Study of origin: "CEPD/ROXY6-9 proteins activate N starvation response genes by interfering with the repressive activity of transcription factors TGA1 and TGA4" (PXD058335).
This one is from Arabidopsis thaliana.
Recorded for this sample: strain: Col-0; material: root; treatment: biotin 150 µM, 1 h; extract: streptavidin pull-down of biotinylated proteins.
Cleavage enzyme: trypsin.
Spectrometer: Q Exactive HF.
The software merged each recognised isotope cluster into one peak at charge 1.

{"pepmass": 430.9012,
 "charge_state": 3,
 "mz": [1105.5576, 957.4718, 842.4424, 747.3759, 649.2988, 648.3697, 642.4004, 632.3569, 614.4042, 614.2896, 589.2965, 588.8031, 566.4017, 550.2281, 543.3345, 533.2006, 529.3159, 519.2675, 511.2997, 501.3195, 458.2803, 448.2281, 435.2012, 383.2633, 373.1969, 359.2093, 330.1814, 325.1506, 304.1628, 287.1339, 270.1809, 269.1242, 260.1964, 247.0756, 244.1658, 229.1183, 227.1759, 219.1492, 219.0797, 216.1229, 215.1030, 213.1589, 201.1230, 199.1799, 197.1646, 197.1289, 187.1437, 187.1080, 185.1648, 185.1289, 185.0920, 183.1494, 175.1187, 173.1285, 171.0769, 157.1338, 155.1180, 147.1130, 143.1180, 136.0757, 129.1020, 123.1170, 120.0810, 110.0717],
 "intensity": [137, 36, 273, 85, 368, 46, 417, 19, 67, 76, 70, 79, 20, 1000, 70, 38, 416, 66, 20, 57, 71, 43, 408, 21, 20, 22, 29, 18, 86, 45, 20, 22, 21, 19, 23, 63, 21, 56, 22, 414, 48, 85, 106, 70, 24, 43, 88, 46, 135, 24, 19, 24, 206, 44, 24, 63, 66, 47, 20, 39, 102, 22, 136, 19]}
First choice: KMVVALVDMER
Match probability: 0.99
Modifications: none; Error: -1.4 ppm; Bond coverage: 8 of 10; Neutral mass: 1289.682 Da; Stretches of unproven order: K1-V3
Explained peaks: 550.2281 -> y4; 642.4004 -> b6; 529.3159 -> b5; 435.2012 -> y3; 649.2988 -> y5; 175.1187 -> y1; 185.1648 -> int. LV-CO; 304.1628 -> y2; 213.1589 -> int. LV; 458.2803 -> b4; 614.4042 -> a6; 157.1338 -> int. AL-CO; 501.3195 -> a5; 215.1030 -> int. VD; 187.1080 -> int. VD-CO; 287.1339 -> y2-NH3; 533.2006 -> y4-NH3; 330.1814 -> int. MVV; 185.1289 -> int. AL; 359.2093 -> b3; 219.0797 -> int. DM-CO; 383.2633 -> int. VVAL; 270.1809 -> int. VVA; 511.2997 -> b5-H2O; 247.0756 -> int. DM; 325.1506 -> y5(2+)